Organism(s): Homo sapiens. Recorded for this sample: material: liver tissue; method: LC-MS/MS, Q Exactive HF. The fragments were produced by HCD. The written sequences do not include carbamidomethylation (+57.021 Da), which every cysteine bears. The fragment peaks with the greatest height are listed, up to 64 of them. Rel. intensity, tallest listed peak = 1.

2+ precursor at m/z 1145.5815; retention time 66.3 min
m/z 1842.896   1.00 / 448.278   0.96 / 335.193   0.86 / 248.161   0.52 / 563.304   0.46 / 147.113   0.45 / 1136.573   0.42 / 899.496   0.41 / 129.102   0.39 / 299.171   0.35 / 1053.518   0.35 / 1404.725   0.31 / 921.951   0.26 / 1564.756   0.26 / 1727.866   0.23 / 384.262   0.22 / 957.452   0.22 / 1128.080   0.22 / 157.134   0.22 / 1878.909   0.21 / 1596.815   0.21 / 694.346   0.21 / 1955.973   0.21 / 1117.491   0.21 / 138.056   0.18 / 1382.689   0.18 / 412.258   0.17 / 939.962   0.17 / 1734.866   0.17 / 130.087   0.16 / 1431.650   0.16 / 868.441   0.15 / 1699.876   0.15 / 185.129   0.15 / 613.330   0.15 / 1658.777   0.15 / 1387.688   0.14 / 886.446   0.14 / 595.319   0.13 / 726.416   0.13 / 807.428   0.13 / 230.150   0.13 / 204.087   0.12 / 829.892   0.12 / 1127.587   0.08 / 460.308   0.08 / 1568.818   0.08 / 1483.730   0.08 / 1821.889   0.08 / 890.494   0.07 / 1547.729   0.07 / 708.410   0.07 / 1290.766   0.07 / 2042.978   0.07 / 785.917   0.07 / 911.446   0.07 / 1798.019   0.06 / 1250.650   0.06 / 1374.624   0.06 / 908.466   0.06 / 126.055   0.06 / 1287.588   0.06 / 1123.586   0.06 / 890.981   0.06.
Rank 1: ALGGLGSGICPNRETLMDLSTK
Match probability: 0.99
Modified residues: only the fixed ones; Monoisotopic mass: 2289.1457 Da; Share of listed intensity explained: 81%; Cleavages seen: 16 of 21; Protein match: Carbamoyl-phosphate synthase [ammonia], mitochondrial (CPS1, P31327); Protein positions: 591-612
Matched peaks:
1842.896 → b18
448.278 → y4
335.193 → y3
248.161 → y2
563.304 → y5
147.113 → y1
1136.573 → parent-H2O 2+
129.102 → y1-H2O
299.171 → b4
1053.518 → y20 2+
1404.725 → y12
921.951 → b18 2+
1564.756 → y13
1727.866 → b17
384.262 → a5
157.134 → a2
1878.909 → y17
1596.815 → b16
694.346 → y6
1955.973 → b19
1382.689 → b14
412.258 → b5
939.962 → y17 2+
1734.866 → y15
130.087 → y1-NH3
868.441 → b10-H2O
1699.876 → a17
185.129 → b2
613.330 → b8
1387.688 → y12-NH3
886.446 → b10
595.319 → b8-H2O
726.416 → b9
807.428 → y7
230.150 → y2-H2O
1568.818 → a16
1483.730 → b15
1821.889 → y16
1547.729 → y13-NH3
708.410 → b9-H2O
2042.978 → b20
911.446 → y16 2+
908.466 → y8